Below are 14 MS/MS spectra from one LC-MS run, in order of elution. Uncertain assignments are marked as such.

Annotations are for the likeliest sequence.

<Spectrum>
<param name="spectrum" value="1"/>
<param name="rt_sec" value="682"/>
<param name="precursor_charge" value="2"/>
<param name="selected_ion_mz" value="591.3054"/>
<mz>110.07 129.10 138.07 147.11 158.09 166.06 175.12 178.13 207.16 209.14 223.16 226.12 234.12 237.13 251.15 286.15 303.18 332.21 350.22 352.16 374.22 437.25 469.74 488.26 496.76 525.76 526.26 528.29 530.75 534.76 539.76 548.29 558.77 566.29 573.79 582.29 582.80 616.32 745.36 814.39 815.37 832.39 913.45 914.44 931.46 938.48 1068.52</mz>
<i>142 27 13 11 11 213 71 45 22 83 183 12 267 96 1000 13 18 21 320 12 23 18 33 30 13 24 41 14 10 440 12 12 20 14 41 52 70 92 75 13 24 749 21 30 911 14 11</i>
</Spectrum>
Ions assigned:
mz,ion
251.15,b2
931.46,y9
832.39,y8
350.22,b3
223.16,a2
110.07,imm(H)
745.36,y7
175.12,y1
582.80,prec-H2O^2 iso1
582.29,prec-H2O^2
914.44,y9-NH3
815.37,y8-NH3
913.45,y9-H2O
332.21,b3-H2O
437.25,b4
286.15,y5^2
158.09,y1-NH3
Candidate sequences:
  HLVSSSQNPGR (favoured)

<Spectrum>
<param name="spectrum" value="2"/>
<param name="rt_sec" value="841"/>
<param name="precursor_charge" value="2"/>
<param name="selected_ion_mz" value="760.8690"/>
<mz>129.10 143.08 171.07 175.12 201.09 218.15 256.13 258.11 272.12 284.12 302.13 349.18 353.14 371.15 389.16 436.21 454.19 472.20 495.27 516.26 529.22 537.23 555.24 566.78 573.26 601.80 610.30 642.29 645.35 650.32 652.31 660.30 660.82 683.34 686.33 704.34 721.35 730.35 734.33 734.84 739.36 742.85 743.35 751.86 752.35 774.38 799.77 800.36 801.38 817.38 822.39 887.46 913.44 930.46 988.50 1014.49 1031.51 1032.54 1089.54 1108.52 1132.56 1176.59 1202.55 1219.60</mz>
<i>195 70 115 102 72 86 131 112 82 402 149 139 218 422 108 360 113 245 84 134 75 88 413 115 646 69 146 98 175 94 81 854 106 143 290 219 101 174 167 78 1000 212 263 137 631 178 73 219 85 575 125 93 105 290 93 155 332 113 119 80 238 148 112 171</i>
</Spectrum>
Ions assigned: nothing assigned
Candidate sequences: no peptide assigned

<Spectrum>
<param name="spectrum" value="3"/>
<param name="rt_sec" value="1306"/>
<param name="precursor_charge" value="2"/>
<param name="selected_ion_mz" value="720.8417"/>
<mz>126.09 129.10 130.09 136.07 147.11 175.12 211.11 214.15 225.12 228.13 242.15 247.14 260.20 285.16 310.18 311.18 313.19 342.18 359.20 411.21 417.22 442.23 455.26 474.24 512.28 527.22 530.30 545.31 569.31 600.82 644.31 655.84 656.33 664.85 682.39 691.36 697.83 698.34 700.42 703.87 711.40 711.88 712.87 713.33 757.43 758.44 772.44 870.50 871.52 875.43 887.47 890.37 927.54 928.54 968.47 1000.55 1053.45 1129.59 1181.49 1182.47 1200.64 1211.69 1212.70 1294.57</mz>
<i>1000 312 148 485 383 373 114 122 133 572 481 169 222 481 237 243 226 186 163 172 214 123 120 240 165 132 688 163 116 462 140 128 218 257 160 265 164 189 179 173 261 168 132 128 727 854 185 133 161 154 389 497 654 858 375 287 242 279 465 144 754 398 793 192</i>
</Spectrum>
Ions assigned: nothing assigned
Candidate sequences: not identified

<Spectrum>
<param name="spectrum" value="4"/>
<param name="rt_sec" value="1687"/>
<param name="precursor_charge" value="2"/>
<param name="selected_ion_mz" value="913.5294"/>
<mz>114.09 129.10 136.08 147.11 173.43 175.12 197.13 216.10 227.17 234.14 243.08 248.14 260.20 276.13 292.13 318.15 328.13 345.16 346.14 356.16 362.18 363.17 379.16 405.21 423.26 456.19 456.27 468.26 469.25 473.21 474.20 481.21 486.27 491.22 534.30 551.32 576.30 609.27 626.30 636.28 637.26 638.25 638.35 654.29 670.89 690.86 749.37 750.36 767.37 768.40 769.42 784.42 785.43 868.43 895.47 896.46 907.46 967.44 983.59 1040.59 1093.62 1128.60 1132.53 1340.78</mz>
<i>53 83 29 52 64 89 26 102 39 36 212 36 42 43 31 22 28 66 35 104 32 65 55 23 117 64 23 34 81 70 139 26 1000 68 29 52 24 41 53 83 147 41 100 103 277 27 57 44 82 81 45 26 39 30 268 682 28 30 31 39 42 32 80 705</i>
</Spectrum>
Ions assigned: nothing assigned
Candidate sequences: none found

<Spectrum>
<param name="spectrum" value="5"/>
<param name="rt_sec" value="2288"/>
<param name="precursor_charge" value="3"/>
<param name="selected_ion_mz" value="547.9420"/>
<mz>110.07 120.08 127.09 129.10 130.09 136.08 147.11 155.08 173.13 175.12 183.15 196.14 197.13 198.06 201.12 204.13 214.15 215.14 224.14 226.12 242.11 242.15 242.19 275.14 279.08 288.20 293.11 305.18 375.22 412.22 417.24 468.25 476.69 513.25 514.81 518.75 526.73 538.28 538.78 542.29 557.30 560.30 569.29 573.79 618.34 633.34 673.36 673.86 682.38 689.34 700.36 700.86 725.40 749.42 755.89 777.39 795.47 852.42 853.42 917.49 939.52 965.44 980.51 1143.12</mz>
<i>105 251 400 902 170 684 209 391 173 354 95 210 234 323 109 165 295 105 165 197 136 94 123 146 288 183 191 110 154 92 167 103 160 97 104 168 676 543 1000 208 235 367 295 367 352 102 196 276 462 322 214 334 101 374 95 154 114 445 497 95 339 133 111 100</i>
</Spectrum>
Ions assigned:
mz,ion
129.10,y1-H2O
682.38,y12^2
749.42,y7
618.34,y11^2
279.08,b2
673.86,y12-NH3^2
120.08,imm(F)
147.11,y1
673.36,y12-H2O^2
130.09,y1-NH3
204.13,y3^2
375.22,y7^2
242.19,y2-H2O
755.89,y13^2
Candidate sequences:
  MM(ox)QPFNKPSGTFIK (favoured)
  M(ox)MQPFNKPSGTFIK (outside chance)
Taxon: Homo sapiens

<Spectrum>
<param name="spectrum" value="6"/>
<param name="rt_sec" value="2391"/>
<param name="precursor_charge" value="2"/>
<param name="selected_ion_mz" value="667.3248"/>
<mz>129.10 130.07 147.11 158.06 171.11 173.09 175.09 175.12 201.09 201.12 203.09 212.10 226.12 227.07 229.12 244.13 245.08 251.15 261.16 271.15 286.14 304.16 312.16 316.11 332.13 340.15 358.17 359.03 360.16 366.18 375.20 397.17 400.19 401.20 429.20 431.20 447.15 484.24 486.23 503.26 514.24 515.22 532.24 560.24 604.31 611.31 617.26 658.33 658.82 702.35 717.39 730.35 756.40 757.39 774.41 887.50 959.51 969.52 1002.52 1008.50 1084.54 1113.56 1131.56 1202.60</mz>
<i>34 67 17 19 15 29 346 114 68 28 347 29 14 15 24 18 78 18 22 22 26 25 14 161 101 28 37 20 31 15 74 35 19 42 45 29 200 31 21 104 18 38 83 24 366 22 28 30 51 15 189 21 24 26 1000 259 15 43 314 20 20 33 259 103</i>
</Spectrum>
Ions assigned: nothing assigned
Candidate sequences: unidentified

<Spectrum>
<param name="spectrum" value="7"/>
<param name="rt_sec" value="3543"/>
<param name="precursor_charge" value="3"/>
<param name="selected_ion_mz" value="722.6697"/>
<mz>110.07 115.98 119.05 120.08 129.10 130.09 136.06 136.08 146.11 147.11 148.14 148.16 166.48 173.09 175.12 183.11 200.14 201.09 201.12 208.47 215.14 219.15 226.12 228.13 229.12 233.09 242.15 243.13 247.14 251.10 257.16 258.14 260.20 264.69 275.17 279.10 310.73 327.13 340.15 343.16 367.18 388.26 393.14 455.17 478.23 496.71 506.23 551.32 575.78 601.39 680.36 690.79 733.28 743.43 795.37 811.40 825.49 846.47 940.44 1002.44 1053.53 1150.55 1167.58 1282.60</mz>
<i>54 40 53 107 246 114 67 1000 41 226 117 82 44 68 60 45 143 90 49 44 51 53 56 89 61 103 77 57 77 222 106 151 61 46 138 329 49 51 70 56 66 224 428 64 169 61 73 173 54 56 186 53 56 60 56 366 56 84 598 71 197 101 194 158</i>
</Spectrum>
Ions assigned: nothing assigned
Candidate sequences: unassigned
Part of the spectrum fits: YDNLEMEYLQK (2+), giving y1 147.11, y2 275.17, b2 279.10, y3 388.26, b3 393.14, b4 506.23, y4 551.32, y5 680.36, y6 811.40, y7 940.44, y8 1053.53, y9 1167.58, y10 1282.60

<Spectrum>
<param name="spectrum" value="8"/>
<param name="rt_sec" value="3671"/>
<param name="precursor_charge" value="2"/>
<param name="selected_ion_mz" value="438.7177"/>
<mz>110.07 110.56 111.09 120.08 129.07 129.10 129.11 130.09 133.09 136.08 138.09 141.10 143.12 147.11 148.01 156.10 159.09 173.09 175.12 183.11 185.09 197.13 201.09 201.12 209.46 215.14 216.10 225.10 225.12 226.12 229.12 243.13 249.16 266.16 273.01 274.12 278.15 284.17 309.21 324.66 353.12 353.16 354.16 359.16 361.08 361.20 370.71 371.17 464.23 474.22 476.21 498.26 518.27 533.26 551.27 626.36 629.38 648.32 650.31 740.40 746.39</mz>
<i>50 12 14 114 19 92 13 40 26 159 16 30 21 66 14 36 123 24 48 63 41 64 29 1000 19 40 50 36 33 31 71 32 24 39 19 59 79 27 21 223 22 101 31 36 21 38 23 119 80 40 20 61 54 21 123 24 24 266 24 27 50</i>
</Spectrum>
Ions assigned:
mz,ion
201.12,a2
648.32,y5
324.66,y5^2
551.27,y4
159.09,imm(W)
371.17,internal PSW
353.16,internal PSW-H2O
129.10,y1-H2O
464.23,y3
278.15,y2
229.12,b2
147.11,y1
274.12,internal SW
185.09,internal PS
130.09,y1-NH3
533.26,y4-H2O
Candidate sequences:
  DLPSWMK (secure)
Precursor mass error: -0.3 ppm
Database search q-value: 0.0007
Taxon: Homo sapiens

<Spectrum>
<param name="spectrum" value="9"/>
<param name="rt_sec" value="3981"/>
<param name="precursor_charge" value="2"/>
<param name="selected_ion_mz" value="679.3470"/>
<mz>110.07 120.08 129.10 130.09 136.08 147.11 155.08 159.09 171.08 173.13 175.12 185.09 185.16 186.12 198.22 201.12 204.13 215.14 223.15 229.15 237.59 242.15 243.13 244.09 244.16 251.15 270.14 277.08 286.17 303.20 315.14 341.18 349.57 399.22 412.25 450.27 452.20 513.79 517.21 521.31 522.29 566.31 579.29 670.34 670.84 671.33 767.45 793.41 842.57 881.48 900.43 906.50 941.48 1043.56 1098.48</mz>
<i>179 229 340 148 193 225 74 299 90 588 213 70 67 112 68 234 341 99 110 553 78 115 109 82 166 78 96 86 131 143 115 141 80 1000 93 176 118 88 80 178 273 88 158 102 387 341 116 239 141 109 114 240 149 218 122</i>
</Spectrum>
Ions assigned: nothing assigned
Candidate sequences: none found

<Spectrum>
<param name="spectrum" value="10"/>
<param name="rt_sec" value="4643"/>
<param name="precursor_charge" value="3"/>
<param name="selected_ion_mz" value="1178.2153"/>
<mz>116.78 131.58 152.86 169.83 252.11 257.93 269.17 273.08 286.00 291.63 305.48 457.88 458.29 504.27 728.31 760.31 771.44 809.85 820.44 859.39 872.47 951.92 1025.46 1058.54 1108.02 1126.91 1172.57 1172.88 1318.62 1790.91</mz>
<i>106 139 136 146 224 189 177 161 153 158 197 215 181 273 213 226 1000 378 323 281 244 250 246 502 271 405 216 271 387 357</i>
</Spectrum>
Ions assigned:
mz,ion
771.44,y7
1058.54,y10
1318.62,y12
809.85,b13^2
859.39,b14^2
504.27,y4
1108.02,b19^2
951.92,b16^2
872.47,y8
760.31,b12^2
252.11,b2
1172.57,y11-NH3
Candidate sequences:
  NHEEEM(ox)KEFSNQVVGQVNVEMDATPGIDLTR (probable)
Precursor mass error: -0.2 ppm
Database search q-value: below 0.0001
Taxon: Homo sapiens

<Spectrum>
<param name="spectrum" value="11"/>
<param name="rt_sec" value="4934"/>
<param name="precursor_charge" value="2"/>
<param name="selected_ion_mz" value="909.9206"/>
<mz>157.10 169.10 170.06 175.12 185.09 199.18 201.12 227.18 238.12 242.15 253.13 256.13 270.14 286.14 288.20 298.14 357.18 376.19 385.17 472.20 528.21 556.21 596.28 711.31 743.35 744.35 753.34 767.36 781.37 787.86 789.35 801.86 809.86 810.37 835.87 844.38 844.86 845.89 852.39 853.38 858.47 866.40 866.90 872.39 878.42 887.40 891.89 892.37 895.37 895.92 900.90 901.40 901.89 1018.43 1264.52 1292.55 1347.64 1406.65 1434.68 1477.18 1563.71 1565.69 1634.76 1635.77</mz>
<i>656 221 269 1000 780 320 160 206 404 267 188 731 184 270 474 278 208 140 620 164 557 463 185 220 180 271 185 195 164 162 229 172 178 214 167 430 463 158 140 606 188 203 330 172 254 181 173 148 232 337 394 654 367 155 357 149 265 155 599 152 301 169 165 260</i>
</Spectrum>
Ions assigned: nothing assigned
Candidate sequences: no confident match

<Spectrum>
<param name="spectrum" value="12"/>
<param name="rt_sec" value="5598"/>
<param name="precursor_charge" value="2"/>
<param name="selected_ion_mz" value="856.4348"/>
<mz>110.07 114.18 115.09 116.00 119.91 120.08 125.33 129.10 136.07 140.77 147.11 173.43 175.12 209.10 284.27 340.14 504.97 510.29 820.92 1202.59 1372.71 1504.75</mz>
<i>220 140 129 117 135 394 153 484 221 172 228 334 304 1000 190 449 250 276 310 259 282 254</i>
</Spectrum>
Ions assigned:
mz,ion
209.10,b2
129.10,y1-H2O
340.14,b3
120.08,imm(F)
820.92,y14^2
1372.71,y12
510.29,y4
1202.59,b11
147.11,y1
136.07,imm(Y)
110.07,imm(H)
Candidate sequences:
  AHMGMFTELAILYSK (favoured)

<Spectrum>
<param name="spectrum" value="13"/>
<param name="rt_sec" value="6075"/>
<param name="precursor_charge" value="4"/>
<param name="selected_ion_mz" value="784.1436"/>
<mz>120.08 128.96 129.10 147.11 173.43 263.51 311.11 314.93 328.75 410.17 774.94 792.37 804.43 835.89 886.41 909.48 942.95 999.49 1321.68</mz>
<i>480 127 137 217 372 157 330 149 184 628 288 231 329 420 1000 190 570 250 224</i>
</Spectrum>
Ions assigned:
mz,ion
886.41,y16^2
410.17,b3
942.95,y17^2
120.08,imm(F)
835.89,y15^2
311.11,b2
804.43,b7
999.49,y18^2
792.37,y14^2
Candidate sequences:
  M(ox)YVPALIFGQLLTSSNYDDDEKKVTGGR (probable)
Precursor mass error: +0.5 ppm
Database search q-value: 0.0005
Taxon: Homo sapiens

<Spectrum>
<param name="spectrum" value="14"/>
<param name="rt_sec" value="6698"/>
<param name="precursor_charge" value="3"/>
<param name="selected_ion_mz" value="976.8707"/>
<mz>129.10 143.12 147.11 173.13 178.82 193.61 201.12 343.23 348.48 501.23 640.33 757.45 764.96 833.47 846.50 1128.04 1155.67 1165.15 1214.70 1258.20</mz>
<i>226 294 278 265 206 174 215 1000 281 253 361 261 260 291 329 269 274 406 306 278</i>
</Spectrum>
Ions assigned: nothing assigned
Candidate sequences: not identified

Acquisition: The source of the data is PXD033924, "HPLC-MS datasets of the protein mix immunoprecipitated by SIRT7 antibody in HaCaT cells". Taxonomy: Homo sapiens. SIRT7 (or control IgG) co-immunoprecipitation with crosslinked protein A/G magnetic beads; SDS-PAGE, Coomassie staining, in-gel trypsin digestion, ZipTip C18 cleanup; Orbitrap Fusion LC-MS/MS, Proteome Discoverer search. Sample conditions: strain: HaCaT; material: keratinocyte cell lysate; medium: DMEM with 10% fetal bovine serum. Digestion was done with trypsin. The instrument was Orbitrap Fusion, and the fragmentation method was HCD.